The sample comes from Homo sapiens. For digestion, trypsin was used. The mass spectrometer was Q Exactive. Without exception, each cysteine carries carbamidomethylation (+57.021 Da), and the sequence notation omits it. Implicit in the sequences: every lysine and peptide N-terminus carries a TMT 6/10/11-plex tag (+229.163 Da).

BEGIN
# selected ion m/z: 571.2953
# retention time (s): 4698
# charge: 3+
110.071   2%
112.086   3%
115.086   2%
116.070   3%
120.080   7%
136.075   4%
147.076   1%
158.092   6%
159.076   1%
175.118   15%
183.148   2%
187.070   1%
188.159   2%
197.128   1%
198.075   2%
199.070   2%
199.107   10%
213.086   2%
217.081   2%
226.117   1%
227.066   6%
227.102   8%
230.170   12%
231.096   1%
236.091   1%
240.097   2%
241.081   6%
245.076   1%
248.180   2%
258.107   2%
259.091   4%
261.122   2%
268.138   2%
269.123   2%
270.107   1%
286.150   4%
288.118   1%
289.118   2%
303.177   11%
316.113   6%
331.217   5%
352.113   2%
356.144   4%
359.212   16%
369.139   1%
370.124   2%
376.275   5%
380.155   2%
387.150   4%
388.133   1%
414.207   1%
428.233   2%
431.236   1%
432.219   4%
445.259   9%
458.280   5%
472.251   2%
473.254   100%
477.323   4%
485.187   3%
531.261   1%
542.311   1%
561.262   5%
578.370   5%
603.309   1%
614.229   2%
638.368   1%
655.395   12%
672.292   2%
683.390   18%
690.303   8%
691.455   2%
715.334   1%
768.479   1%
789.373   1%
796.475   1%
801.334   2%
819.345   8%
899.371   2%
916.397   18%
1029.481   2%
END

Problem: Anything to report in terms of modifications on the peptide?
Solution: Negative.

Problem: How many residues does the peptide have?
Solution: Length: 12 residues.

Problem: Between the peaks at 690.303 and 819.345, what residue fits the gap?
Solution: Here the gap is 129.042, a match for glutamate (E) with its residue mass of 129.043.

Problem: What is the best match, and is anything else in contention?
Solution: {"ENPLLPEEEEQR": "very strong"}

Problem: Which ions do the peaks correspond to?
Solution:
mz,ion
112.086,R-NH3 immonium
158.092,y1-NH3
175.118,y1
199.107,internal-PE-CO
227.102,internal-PE
230.170,tag ion
231.096,internal-EE-CO
240.097,internal-EQ-H2O
241.081,internal-EE-H2O
258.107,internal-EQ
259.091,internal-EE
286.150,y2-NH3
303.177,y2
331.217,a1
356.144,internal-PEE
359.212,b1
369.139,internal-EEQ-H2O
370.124,internal-EEE-H2O
387.150,internal-EEQ
388.133,internal-EEE
414.207,y3-H2O
432.219,y3
445.259,a2
473.254,b2
485.187,internal-PEEE
542.311,a3
561.262,y4
614.229,internal-PEEEE
655.395,a4
672.292,y5-H2O
683.390,b4
690.303,y5
768.479,a5
796.475,b5
801.334,y6-H2O
819.345,y6
899.371,y7-NH3
916.397,y7
1029.481,y8

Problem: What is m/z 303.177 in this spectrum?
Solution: The peak at m/z 303.177 belongs to y2, i.e. the last 2 residues (QR), charge 1+.

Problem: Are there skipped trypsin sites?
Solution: No, none.

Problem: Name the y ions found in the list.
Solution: y1, y2, y3, y4, y5, y6, y7 and y8.